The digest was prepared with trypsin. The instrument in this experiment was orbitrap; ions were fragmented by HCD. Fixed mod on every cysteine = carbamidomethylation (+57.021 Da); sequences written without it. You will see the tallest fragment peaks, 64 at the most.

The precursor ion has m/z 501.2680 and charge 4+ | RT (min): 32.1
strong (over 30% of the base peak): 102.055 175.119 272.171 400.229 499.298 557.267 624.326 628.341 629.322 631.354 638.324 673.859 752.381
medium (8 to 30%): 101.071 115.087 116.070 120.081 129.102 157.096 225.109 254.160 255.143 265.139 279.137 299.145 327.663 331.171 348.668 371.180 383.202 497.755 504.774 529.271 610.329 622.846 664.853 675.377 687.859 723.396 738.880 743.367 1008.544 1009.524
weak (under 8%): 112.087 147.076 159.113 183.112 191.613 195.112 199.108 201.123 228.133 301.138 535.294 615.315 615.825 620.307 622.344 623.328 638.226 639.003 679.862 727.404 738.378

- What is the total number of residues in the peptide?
  Residue count: 18.

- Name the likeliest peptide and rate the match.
  SSRPEPSPRPPSVEVQPR
Reliability: 0.99

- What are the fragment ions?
    101.071 imm(Q)
  102.055 imm(E)
  112.087 imm(R-17)
  147.076 a2
  175.119 y1
  195.112 PP internal
  228.133 VQ internal
  254.160 y2-18
  255.143 y2-17
  272.171 y2
  279.137 b5^2
  327.663 b6^2
  331.171 b3
  371.180 b7^2
  383.202 y3-17
  400.229 y3
  497.755 b9^2
  499.298 y4
  504.774 y9^2
  529.271 a5
  535.294 PSPRP internal
  557.267 b5
  610.329 y5-18
  622.344 y11-18^2
  622.846 y11-17^2
  628.341 y5
  629.322 b12-18^2
  631.354 y11^2
  638.324 b12^2
  639.003 y17^3
  687.859 b13^2
  723.396 y13^2
  727.404 y6
  752.381 b14^2
  1008.544 y9

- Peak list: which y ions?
  y1, y2, y3, y4, y5, y6, y9, y11, y13 and y17.

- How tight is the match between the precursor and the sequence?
  The theoretical value, m/z 501.2671, yields a relative error of +1.8 ppm.

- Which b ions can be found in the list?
  b3, b5, b6, b7, b9, b12, b13 and b14.

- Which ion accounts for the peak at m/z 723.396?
  m/z 723.396 represents y13^2, namely the last 13 residues (PSPRPPSVEVQPR), charge 2+.